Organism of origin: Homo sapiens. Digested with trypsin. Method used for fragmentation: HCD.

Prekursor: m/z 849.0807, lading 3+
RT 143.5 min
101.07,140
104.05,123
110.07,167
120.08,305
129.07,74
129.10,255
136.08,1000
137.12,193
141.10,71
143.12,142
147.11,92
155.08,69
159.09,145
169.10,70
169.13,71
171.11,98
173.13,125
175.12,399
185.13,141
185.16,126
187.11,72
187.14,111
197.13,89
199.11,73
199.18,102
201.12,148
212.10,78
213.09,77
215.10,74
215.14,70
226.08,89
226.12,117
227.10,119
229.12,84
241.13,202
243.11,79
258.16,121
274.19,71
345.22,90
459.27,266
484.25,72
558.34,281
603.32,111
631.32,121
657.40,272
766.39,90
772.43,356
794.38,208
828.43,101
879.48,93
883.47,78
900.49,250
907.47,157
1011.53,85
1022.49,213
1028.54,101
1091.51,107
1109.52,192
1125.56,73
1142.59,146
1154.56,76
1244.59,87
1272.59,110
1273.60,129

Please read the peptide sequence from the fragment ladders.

With m/z 849.0807 and charge 3+, the precursor has a neutral mass of 2544.220 Da.

Series: y; read from: C-terminus; start: water plus a proton (19.018):
y1 175.12: +156.10 = R
y2 274.19: +99.07 = V
y3 345.22: +71.03 = A
y4 459.27: +114.05 = N
y5 558.34: +99.07 = V
y6 657.40: +99.06 = V
y7 772.43: +115.03 = D
y8 900.49: +128.06 = Q
Final y -> MH+: 1644.74 = an unresolved gap

Stepping through the b ions from the N-terminus, beginning from a proton (1.007):
b2 258.16: +257.15 = possibly E + K, or R + T
b4 484.25: +226.09 = possibly E + P
b5 631.32: +147.07 = F
b6 794.38: +163.06 = Y
b7 907.47: +113.09 = L/I
b8 1022.49: +115.02 = possibly D
b9 1109.52: +87.03 = S
b10 1272.59: +163.07 = Y

Joining the ladders at b 1272.59 and y 900.49: 373.15 = an unresolved gap

Sequence with mass gaps: <257.15><226.09>FYL<115.02>SY<373.15>QDVVNAVR. Read L as L or I.

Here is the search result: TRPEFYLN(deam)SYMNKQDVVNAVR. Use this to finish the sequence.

TR accounts for the 257.15 gap (calc. 257.149).
PE accounts for the 226.09 gap (calc. 226.095).
N(deam) accounts for the 115.02 gap (calc. 115.027).
MNK accounts for the 373.15 gap (calc. 373.178).
Calculated mass 2544.243 Da; observed 2544.220 Da.

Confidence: 0.90
Interpreted peaks: 175.12 -> y1 | 274.19 -> y2 | 345.22 -> y3 | 459.27 -> y4 | 558.34 -> y5 | 657.40 -> y6 | 772.43 -> y7 | 900.49 -> y8 | 258.16 -> b2 | 484.25 -> b4 | 631.32 -> b5 | 794.38 -> b6 | 907.47 -> b7 | 1022.49 -> b8 | 1109.52 -> b9 | 1272.59 -> b10 | 883.47 -> y8-NH3 | 241.13 -> b2-NH3 | 1091.51 -> b9-H2O | 603.32 -> a5 | 766.39 -> a6 | 879.48 -> a7 | 1244.59 -> a10 | 143.12 -> int AV-CO | 171.11 -> int AV | 187.11 -> int DV-CO | 199.11 -> int PE-CO | 201.12 -> int LN(deam)-CO | 215.10 -> int DV | 227.10 -> int PE | 229.12 -> int LN(deam) | 101.07 -> immonium Q | 104.05 -> immonium M | 120.08 -> immonium F | 136.08 -> immonium Y